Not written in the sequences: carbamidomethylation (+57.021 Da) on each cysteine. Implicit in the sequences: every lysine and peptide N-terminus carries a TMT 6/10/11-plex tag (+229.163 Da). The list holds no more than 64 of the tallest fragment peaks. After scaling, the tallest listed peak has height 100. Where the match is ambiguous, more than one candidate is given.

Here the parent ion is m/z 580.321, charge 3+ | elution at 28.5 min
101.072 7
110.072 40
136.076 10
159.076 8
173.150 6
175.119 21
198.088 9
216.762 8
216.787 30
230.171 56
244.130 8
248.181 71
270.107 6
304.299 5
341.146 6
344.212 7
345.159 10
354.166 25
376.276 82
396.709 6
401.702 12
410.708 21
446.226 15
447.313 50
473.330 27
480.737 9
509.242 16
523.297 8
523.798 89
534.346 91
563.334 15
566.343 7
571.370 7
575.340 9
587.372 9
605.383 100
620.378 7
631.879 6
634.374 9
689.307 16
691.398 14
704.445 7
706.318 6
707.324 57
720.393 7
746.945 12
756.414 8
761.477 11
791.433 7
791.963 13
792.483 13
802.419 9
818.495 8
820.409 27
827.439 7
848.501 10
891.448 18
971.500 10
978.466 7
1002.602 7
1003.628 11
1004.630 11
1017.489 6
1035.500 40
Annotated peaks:
376.276 → y1 +K
447.313 → y2 +A
534.346 → y3 +S
605.383 → y4 +A
704.445 → y5 +V
761.477 → y6 +G
848.501 → y7 +S
707.324 → b4
820.409 → b5 +L
891.448 → b6 +A
1035.500 → b8 +SG
587.372 → y4-H2O
344.212 → y5-NH3^2+
689.307 → b4-H2O
756.414 → b5-CH4SO
971.500 → b8-CH4SO
1017.489 → b8-H2O
159.076 → int. AS
244.130 → int. SGV
230.171 → cleaved tag
Proposed peptide: M(+15.99)ENSLASGVASAK
Probability correct: 0.99
Modifications: oxidation on M1 | Chemical formula: C67[13C]8H129N17[15N]2O25S | Intensity explained: 49% | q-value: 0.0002 | From protein: Spliceosome associated factor 3, U4/U6 recycling protein (Sart3, D3ZAS8) | Protein positions: 664-676 | Taxon: Rattus norvegicus

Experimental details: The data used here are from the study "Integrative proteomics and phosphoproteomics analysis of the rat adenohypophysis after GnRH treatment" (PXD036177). Organism(s): Rattus norvegicus. Experimental condition: material: adenohypophysis; multiplexed conditions: negative control and GnRH (gonadorelin) treated. The protease used was trypsin. The measurements used Q Exactive HF as the mass spectrometer and HCD for fragmentation.